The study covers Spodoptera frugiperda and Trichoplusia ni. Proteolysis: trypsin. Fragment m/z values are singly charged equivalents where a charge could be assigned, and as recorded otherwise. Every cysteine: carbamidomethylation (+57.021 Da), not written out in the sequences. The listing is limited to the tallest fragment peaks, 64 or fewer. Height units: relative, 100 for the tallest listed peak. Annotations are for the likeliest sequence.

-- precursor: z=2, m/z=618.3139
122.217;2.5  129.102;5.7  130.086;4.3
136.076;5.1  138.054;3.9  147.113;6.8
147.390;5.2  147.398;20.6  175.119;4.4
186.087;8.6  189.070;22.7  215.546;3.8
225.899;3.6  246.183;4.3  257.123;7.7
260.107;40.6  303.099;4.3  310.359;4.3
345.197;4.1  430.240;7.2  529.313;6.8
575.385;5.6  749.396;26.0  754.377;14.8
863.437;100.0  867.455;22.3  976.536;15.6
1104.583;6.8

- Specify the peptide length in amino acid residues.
  Peptide length = 12 residues.

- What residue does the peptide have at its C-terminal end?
  R (arginine).

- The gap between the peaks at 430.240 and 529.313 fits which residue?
  Subtraction gives 99.073, which matches the residue mass of valine (V) (99.068).

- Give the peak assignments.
  175.119 (y1), 430.240 (y4), 529.313 (y5), 749.396 (y7), 863.437 (y8), 1104.583 (y11), 189.070 (b2), 260.107 (b3), 136.076 (immonium Y)

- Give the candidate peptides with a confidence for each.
  MGAINGYVTGPR
ID confidence: near certain

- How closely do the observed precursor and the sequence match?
  theoretical_mz=618.3137; error=+0.3 ppm.

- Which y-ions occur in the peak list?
  y1, y4, y5, y7, y8 and y11.

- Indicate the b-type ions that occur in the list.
  b2 and b3.

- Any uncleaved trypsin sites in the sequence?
  None.